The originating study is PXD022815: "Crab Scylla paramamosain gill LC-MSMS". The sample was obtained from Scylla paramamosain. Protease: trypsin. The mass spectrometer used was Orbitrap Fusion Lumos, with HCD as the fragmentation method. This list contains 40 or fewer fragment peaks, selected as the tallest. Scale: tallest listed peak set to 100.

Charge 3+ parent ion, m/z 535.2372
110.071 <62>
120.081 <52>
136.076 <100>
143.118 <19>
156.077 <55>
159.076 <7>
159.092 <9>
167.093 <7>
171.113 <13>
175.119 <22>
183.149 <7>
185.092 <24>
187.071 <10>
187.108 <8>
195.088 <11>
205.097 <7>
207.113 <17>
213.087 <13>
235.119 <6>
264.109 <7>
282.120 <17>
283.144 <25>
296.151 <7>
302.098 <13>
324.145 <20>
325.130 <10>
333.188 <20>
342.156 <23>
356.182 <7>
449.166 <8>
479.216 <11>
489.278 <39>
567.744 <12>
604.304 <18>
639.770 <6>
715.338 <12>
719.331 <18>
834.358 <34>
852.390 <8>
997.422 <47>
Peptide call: DPLSGHYDDDGVSAR
Conf.: 99%
Other possibilities: n/a
Mods: none; Molecular formula: C66H98N20O27; Calculated mass: 1602.6910 Da; Mass error: -0.8 ppm; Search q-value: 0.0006; Protein: Tyrosinase copper-binding domain-containing protein (O3P69_015327, A0AAW0T3R8)
Peak identities: 175.119 = y_1, 333.188 = y_3, 489.278 = y_5, 604.304 = y_6, 719.331 = y_7, 834.358 = y_8, 997.422 = y_9, 567.744 = y_10^2, 639.770 = y_12^2, 213.087 = b_2, 185.092 = a_2, 159.076 = internal SA, 167.093 = internal GH-28, 187.108 = internal VS, 195.088 = internal GH, 264.109 = internal SGH-18, 282.120 = internal SGH, 110.071 = H immonium, 136.076 = Y immonium